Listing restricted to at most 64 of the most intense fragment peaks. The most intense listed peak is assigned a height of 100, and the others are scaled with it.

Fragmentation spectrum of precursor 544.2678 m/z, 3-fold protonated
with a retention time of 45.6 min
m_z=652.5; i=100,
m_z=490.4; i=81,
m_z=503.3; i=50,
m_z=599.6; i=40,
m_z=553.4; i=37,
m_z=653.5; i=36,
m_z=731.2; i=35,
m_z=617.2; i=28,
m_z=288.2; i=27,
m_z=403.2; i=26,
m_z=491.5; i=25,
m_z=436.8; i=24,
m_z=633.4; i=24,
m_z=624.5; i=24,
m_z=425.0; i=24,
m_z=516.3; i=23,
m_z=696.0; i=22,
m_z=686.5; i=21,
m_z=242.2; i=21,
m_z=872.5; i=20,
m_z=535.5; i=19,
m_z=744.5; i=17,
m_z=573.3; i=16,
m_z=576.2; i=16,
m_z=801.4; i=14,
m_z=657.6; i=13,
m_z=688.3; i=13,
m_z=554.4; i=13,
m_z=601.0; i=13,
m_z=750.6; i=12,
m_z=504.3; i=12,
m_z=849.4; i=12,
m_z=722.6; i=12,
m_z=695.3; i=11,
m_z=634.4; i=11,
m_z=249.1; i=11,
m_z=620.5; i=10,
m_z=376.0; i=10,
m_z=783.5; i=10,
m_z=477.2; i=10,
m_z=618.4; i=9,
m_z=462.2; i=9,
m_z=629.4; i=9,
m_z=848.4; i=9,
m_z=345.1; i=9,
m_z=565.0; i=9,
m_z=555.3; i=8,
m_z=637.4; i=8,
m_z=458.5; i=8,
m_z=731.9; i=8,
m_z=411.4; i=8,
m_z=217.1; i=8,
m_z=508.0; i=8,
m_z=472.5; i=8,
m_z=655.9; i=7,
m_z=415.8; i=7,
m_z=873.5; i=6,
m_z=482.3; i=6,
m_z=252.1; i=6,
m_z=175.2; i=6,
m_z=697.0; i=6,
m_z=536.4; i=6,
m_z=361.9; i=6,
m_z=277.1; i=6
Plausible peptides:
* AVAPTLVMC[Carbamidomethyl]ANPAC[Carbamidomethyl]R, 99%
PTMs: carbamidomethylation on C9 and carbamidomethylation on C14
Chemical formula: C67H115N21O20S3
Theoretical neutral mass: 1629.7789 Da
Bond coverage: 9 of 14
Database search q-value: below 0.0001
Precursor neutral mass: 1629.782 Da
Labelled peaks:
mz,ion
175.2,y1
242.2,b3
252.1,y4^2+
415.8,y7-18^2+
425.0,y7^2+
472.5,b9^2+
490.4,y8^2+
503.3,y4
504.3,y4 13C
508.0,b10^2+
553.4,b6
554.4,b6 13C
565.0,b11^2+
617.2,y5
652.5,b7
653.5,b7 13C
688.3,y6
695.3,y12^2+
731.2,y13^2+
783.5,b8
848.4,y7

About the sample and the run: Sample species: Cutibacterium granulosum DSM 20700. Digestion enzyme: trypsin. Recorded with CID fragmentation (instrument: Orbitrap Fusion Lumos). Low-resolution MS/MS; allow 0.5 m/z on fragment masses.